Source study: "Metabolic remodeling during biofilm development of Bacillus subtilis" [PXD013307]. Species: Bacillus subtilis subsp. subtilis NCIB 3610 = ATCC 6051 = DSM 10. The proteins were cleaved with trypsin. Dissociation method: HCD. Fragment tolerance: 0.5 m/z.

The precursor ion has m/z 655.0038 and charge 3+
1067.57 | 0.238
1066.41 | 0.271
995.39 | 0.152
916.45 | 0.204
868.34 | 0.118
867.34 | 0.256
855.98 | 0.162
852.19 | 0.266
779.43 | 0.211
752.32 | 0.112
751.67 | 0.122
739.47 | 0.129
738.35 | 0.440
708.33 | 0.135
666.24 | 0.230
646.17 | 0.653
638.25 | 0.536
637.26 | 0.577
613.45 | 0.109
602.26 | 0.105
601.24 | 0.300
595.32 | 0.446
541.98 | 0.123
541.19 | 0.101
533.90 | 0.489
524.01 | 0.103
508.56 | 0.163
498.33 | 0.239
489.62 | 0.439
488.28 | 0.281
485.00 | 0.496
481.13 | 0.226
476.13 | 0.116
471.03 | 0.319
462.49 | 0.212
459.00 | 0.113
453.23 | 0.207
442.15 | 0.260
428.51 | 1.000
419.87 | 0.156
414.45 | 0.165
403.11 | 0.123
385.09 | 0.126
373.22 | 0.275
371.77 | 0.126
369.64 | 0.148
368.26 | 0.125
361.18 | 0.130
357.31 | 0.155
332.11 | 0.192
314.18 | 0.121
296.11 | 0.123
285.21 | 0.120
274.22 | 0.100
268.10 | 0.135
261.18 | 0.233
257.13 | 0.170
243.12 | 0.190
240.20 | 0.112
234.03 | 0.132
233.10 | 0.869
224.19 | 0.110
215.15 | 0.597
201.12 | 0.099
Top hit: M[+15.9949]IAESDVADVHIAPHTLK - 99%
Modifications: oxidation on M1; Calculated mass: 1961.9881 Da; Precursor error: +0.8 ppm; Share of listed intensity explained: 26%; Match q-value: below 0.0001; Species: Bacillus subtilis; Measured neutral mass: 1961.990 Da; Order not fixed by the main ion series: M1-I2, E4-S5, D6-V7, A8-D9, T16-K18
Fragment assignments: 233.10: a2; 243.12: b2-H2O or y2-NH3; 261.18: b2; 314.18: b3-H2O; 332.11: b3; 361.18: y3; 459.00: y8^2; 498.33: y4; 508.56: y9^2; 595.32: y5; 601.24: y11^2; 666.24: y6; 708.33: y13^2; 779.43: y7; 852.19: y16^2; 916.45: y8